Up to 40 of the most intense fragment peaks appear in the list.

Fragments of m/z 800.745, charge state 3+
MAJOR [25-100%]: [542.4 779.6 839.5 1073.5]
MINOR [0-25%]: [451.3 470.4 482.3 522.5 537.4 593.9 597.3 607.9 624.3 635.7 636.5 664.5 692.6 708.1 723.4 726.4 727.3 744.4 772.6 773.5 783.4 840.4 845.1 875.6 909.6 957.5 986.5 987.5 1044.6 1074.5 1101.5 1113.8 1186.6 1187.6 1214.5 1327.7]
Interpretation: [+304.2071]-GM[+15.9949]DVSFSGILSFIEDVAHR
Match probability: 99%
Other possibilities: none
Monoisotopic mass: 2399.2116 Da
Matched intensity: 56%
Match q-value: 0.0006
From protein: tRNA N6-adenosine threonylcarbamoyltransferase (OSGEP, Q9NPF4)
Species: Homo sapiens
Order not fixed by the main ion series: G1-D3, S5-F6, V16-H18
Annotation: 1073.5 y9, 839.5 y7, 607.9 b9(2+), 726.4 y6, 723.4 b4, 986.5 y8, 1186.6 y10, 1101.5 b8, 1074.5 y9 iso1, 727.3 y6 iso1, 1187.6 y10 iso1, 593.9 y10(2+), 1113.8 b18(2+), 840.4 y7 iso1, 597.3 y5, 987.5 y8 iso1, 1214.5 b9, 624.3 b3, 664.5 b10(2+), 482.3 y4, 708.1 b11(2+), 772.6 b12-H2O(2+), 957.5 b6, 1044.6 b7, 537.4 y9(2+), 1327.7 b10

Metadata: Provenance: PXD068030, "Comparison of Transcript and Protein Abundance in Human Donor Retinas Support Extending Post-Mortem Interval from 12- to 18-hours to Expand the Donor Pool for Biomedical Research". Organism: Homo sapiens. Sample conditions: material: retina (macular punch inferior to fovea); mixed in multiplex: post-mortem interval 12 h and 18 h, 7 donors; fraction: high pH fraction 31% acetonitrile. Peptides were generated by digestion with trypsin. Which instrument and fragmentation? Orbitrap Eclipse and CID. Fragment masses are of low resolution, good to about 0.5 m/z.